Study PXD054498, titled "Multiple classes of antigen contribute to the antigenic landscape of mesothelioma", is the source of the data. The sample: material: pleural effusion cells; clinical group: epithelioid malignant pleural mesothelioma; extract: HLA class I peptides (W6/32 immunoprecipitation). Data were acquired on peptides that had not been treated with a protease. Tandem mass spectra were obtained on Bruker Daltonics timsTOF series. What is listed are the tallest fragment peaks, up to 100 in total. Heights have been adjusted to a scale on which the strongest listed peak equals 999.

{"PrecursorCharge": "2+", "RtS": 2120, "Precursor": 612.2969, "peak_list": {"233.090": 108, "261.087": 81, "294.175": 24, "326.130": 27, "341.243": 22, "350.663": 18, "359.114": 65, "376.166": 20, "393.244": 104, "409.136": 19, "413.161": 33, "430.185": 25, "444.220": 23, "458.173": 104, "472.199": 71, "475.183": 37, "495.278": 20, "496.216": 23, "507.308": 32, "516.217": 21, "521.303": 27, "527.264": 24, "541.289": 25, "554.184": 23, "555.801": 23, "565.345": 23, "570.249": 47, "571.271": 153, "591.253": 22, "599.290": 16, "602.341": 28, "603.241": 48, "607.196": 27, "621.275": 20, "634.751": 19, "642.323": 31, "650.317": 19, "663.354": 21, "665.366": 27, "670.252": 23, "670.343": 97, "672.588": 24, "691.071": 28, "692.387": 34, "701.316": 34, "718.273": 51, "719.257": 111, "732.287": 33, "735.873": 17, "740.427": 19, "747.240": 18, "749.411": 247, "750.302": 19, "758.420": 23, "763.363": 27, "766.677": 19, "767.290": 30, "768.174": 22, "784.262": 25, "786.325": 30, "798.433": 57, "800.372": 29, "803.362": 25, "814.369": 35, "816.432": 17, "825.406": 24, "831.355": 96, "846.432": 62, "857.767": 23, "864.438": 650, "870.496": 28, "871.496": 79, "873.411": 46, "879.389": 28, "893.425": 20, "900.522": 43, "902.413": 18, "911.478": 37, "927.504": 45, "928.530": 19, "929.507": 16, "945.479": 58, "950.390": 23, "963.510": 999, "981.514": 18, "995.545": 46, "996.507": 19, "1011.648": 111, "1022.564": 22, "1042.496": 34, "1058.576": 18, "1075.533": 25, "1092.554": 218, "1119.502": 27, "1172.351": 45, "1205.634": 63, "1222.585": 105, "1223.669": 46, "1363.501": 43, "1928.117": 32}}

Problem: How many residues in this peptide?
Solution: It contains 11 residues.

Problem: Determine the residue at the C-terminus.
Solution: It is phenylalanine (F).

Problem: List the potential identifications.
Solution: MEVDGGEIVKF
ID confidence: 99%

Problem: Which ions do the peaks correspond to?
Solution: 963.510 y9, 864.438 y8, 749.411 y7, 1092.554 y10, 233.090 a2, 393.244 y3, 831.355 b8, 261.087 b2, 359.114 internal DGGE, 846.432 y8-H2O, 945.479 y9-H2O, 718.273 b7, 475.183 b4, 692.387 y6, 1075.533 y10-NH3, 803.362 a8, 294.175 y2

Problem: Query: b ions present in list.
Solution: b2, b4, b7 and b8.

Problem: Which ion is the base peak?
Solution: The peak at m/z 963.510 belongs to y9, i.e. the last 9 residues (VDGGEIVKF), charge 1+.

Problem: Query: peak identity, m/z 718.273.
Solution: The ion observed at m/z 718.273 is b7. It represents the first 7 residues (MEVDGGE), charge 1+.

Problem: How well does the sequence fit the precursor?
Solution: Computed m/z 612.3025, giving -9.1 ppm error.